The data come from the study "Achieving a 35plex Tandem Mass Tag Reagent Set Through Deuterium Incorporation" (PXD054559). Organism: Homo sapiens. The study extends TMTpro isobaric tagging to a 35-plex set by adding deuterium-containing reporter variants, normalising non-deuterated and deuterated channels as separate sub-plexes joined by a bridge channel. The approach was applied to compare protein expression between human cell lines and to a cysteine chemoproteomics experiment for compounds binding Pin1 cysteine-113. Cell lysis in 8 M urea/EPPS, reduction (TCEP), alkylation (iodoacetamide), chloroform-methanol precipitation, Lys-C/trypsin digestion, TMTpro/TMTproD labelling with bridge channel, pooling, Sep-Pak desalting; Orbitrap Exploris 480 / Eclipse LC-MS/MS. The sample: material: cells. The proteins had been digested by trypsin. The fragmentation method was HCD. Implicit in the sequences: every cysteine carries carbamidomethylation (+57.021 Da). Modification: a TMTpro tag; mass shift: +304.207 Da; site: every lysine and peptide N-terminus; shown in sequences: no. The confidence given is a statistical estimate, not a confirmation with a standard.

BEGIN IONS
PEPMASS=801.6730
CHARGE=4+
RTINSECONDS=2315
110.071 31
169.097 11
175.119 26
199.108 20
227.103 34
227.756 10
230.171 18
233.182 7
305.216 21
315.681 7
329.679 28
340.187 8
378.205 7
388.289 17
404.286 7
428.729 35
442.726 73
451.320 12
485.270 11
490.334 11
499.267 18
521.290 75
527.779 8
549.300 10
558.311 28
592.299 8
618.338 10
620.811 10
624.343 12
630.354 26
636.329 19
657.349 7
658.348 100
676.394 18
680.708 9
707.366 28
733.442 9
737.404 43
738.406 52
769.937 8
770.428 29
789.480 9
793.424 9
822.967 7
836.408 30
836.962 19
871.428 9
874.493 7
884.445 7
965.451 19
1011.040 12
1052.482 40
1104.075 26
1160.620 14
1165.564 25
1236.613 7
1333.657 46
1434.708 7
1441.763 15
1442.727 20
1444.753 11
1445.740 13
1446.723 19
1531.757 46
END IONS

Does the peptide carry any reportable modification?
No, there is none to report.

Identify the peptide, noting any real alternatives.
TDHPEIGEGKPTPALSEEASSSSIR, firm

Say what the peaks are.
110.071 imm(H) | 169.097 int. PA | 175.119 y1 | 199.108 int. PT | 227.103 int. PE | 305.216 whole tag | 329.679 b3^2 | 340.187 int. PEI | 378.205 b4^2 | 442.726 b5^2 | 490.334 int. GK | 499.267 b6^2 | 521.290 b2 | 527.779 b7^2 | 549.300 y5 | 558.311 b10^3 | 592.299 b8^2 | 620.811 b9^2 | 624.343 b12^3 | 630.354 a3 | 636.329 y6 | 658.348 b3 | 676.394 int. GEGK | 707.366 y7 | 836.408 y8 | 836.962 b10^2 | 884.445 b5 | 965.451 y9 | 1011.040 y17^2 | 1052.482 y10 | 1104.075 y19^2 | 1160.620 y20^2 | 1165.564 y11 | 1236.613 y12 | 1333.657 y13 | 1434.708 y14 | 1531.757 y15

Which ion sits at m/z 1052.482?
At m/z 1052.482 the ion is y10, which denotes the last 10 residues (SEEASSSSIR), charge 1+.